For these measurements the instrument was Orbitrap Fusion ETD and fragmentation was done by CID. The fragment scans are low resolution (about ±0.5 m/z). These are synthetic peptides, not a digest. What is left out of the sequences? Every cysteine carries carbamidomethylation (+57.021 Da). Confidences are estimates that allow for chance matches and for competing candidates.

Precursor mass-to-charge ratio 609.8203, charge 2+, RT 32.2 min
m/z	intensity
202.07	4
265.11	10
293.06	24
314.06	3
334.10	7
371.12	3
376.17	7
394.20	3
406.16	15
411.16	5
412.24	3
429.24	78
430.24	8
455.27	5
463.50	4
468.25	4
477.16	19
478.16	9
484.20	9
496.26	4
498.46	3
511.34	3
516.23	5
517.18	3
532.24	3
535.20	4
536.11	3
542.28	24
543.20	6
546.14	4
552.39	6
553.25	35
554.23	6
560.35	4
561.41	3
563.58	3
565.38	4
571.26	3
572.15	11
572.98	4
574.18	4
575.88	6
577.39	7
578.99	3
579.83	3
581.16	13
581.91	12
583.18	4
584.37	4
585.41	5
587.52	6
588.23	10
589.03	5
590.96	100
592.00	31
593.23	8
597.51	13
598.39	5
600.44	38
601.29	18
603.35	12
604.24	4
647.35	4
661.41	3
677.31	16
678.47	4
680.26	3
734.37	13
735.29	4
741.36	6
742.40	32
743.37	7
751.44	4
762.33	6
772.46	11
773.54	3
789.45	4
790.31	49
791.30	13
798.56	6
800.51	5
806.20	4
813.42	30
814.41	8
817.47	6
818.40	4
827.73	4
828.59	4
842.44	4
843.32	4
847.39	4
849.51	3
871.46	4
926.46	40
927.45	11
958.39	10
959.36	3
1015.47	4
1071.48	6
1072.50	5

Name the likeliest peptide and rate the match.
YELAEALPQGK, 99%

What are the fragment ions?
| m/z | ion |
|---|---|
| 265.11 | a2+ |
| 293.06 | b2+ |
| 406.16 | b3+ |
| 411.16 | y4-H2O+ |
| 429.24 | y4+ |
| 430.24 | y4+ 13C |
| 477.16 | b4+ |
| 542.28 | y5+ |
| 543.20 | y5+ 13C |
| 588.23 | b5-H2O+ |
| 589.03 | b5-H2O+ 13C |
| 600.44 | precursor-H2O++ |
| 677.31 | b6+ |
| 678.47 | b6+ 13C |
| 742.40 | y7+ |
| 743.37 | y7+ 13C |
| 790.31 | b7+ |
| 791.30 | b7+ 13C |
| 813.42 | y8+ |
| 814.41 | y8+ 13C |
| 926.46 | y9+ |
| 927.45 | y9+ 13C |
| 1015.47 | b9+ |
| 1072.50 | b10+ |